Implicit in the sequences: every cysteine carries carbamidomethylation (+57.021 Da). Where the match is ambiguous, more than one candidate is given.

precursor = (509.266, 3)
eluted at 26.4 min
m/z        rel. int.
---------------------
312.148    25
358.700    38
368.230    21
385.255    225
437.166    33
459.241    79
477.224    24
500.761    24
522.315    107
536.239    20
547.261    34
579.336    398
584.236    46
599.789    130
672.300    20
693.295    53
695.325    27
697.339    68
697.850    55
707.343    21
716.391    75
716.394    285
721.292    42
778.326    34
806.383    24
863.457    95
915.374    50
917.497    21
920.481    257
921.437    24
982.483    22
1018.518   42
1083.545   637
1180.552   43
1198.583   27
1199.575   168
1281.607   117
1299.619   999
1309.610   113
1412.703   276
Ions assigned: 385.255: y3, 522.315: y4, 579.336: y5, 716.394: y6, 358.700: y6 2+, 863.457: y7, 920.481: y8, 1083.545: y9, 599.789: y10 2+, 1299.619: y11, 1412.703: y12, 368.230: y3-NH3, 1180.552: y10-H2O, 1281.607: y11-H2O, 697.850: y12-H2O 2+, 437.166: internal TDYG
Assignment: ILTDYGFHGHPLR
ID confidence: 99%
Could also be: none found
Modified residues: none | Bond coverage: 10 of 12 | From protein: NADH-quinone oxidoreductase subunit C (nuoC, Q9A6X2) | Observed mass: 1524.776 Da

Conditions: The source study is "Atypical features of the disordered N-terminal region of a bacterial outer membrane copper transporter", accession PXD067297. This sample is of Caulobacter vibrioides NA1000 origin. Caulobacter vibrioides strains with mutated or truncated PcoB (outer membrane copper transporter) and PcoA were compared by proteomics of periplasmic/outer membrane fractions. The study asks how the PcoB N-terminal domain affects PcoA and PcoB abundance and stability. Conditions of this sample: strain: NA1000; medium: PYE. Enzymatic digestion was performed using trypsin. These spectra were measured on timsTOF Pro.